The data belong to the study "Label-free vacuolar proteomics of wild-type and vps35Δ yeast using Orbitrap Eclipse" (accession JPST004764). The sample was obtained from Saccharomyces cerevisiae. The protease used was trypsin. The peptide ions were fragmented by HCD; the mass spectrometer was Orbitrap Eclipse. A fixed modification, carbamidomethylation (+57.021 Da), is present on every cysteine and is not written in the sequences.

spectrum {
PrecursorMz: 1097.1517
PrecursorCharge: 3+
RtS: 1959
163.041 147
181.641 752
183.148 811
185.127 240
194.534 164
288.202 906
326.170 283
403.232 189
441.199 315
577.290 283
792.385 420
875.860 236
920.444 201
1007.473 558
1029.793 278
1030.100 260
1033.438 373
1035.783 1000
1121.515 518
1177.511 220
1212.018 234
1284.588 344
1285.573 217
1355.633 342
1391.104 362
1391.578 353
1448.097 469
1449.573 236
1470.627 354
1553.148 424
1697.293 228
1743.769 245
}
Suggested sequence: IAPIDDNENELHGQGSEDAYNSQSQSSDLR (very likely)
Modifications: none
Source protein: Major facilitator superfamily domain-containing protein YCR023C (YCR023C, P25351)
Species: Saccharomyces cerevisiae
Order not shown by the fragments: I1-A2, P3-I4, D5-L11, H12-Q14, G15-E17, S24-Q25, L29-R30
Ion assignments:
- b2, 185.127
- y2, 288.202
- int(PID), 326.170
- y3, 403.232
- int(PIDD), 441.199
- y5, 577.290
- y7, 792.385
- y8, 920.444
- y9, 1007.473
- y19^2, 1033.438
- y28^3, 1035.783
- y10, 1121.515
- y11, 1284.588
- y12, 1355.633
- b26-H2O^2, 1391.578
- y26^2, 1448.097
- y13, 1470.627
- y28^2, 1553.148
- y16, 1743.769